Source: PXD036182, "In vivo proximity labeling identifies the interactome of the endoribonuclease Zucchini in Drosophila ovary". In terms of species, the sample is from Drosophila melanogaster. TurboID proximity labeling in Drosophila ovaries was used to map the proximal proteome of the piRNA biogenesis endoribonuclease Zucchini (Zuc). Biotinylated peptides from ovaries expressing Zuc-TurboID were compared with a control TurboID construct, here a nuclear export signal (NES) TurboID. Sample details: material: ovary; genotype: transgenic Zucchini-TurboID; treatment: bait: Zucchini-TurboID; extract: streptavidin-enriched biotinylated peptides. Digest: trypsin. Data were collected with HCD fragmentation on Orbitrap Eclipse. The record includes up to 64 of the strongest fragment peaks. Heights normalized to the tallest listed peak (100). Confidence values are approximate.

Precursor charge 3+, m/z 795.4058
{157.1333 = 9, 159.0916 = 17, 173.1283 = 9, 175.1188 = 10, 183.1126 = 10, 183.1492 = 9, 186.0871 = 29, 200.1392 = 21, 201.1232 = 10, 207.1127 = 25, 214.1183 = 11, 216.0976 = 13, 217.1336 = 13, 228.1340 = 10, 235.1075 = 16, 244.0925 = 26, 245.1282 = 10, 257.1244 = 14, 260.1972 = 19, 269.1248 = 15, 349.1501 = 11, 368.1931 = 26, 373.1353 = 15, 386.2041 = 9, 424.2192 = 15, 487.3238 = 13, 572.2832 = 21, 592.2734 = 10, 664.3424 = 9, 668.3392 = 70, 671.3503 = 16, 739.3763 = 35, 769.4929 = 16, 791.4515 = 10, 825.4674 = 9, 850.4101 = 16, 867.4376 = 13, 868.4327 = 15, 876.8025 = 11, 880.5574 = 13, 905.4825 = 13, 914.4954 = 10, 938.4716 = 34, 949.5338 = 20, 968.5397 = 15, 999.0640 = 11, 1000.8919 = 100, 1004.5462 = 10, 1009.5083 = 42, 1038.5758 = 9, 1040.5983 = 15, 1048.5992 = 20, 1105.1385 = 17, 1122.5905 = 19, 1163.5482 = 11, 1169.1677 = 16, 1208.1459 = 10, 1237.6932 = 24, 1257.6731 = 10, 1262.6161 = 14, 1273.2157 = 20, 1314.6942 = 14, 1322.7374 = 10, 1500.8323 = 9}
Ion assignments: 159.0916 = immonium W | 186.0871 = b2 | 269.1248 = b3-H2O | 368.1931 = b4-H2O | 386.2041 = b4 | 424.2192 = y4 | 572.2832 = b5 | 668.3392 = y6 | 671.3503 = b6 | 739.3763 = y7 | 850.4101 = y8-NH3 | 867.4376 = y8 | 868.4327 = b8-H2O | 938.4716 = y9 | 1009.5083 = y10 | 1122.5905 = y11 | 1163.5482 = b10 | 1262.6161 = b11
Proposed sequence: (cam)-AGTVWVNTYNVLAAQAPFGGYK (likely, 70%) or other (long shot, 30%)
Neutral mass: 2383.196 Da